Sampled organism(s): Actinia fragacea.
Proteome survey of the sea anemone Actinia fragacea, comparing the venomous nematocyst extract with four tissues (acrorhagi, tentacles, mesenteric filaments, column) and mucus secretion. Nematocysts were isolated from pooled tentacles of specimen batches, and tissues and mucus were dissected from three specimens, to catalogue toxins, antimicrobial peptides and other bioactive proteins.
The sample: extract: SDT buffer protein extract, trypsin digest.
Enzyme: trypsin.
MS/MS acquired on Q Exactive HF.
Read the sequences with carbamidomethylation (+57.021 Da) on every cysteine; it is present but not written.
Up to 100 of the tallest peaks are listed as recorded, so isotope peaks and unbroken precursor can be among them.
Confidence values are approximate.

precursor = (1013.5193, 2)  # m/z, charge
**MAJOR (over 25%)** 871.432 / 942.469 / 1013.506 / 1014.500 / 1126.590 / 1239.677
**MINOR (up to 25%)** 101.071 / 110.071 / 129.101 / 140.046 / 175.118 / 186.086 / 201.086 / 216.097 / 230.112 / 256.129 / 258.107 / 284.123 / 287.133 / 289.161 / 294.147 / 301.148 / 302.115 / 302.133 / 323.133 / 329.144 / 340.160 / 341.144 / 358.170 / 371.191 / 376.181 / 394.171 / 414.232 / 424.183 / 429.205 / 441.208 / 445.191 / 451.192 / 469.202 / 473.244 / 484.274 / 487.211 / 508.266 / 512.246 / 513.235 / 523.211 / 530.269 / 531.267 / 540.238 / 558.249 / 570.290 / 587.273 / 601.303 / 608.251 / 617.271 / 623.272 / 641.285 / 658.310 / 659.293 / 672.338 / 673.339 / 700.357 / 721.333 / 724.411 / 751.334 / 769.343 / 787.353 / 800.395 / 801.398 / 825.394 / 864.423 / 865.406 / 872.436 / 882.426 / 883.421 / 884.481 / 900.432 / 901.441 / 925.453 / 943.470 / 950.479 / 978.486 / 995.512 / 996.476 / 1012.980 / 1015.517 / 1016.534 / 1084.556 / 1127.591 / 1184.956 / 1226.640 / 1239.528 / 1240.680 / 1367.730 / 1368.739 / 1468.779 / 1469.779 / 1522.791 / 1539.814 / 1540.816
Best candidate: EATGQATQLIAAAQAAGPSNR
Confidence in the match: confident
Modified residues: none; Formula: C83H140N28O31; Observed mass: 2025.024 Da; Residues whose order the peaks leave open: E1-A2, G4-Q5, I10-A11, P18-S19
Peak annotations:
| m/z | ion |
|---|---|
| 1126.590 | y12 |
| 942.469 | y10 |
| 871.432 | y9 |
| 1239.677 | y13 |
| 1468.779 | y15 |
| 530.269 | y5 |
| 1367.730 | y14 |
| 1127.591 | y12 isotope |
| 672.338 | y7 |
| 800.395 | y8 |
| 1539.814 | y16 |
| 601.303 | y6 |
| 1469.779 | y15 isotope |
| 540.238 | b6-H2O |
| 882.426 | b9-H2O |
| 943.470 | y10 isotope |
| 1240.680 | y13 isotope |
| 641.285 | b7-H2O |
| 1368.739 | y14 isotope |
| 900.432 | b9 |
| 1540.816 | y16 isotope |
| 473.244 | y4 |
| 469.202 | b5-H2O |
| 287.133 | internal-TGQ |
| 872.436 | y9 isotope |
| 995.512 | b10-H2O |
| 558.249 | b6 |
| 358.170 | internal-ATGQ |
| 769.343 | b8-H2O |
| 787.353 | b8 |
| 801.398 | y8 isotope |
| 487.211 | b5 |
| 175.118 | y1 |
| 531.267 | y5 isotope |
| 1522.791 | y16-NH3 |
| 201.086 | b2 |
| 414.232 | internal-ATQL |
| 341.144 | b4-H2O |
| 513.235 | y5-NH3 |
| 996.476 | y11-NH3 |
| 284.123 | b3-H2O |
| 901.441 | b9 isotope |
| 186.086 | internal-GQ |
| 659.293 | b7 |
| 673.339 | y7 isotope |
| 302.133 | b3 |
| 301.148 | internal-QAT |
| 1084.556 | b11 |
| 289.161 | y2 |
| 1226.640 | b13 |
| 429.205 | internal-QATQ |
| 101.071 | Q immonium |
| 230.112 | internal-TQ |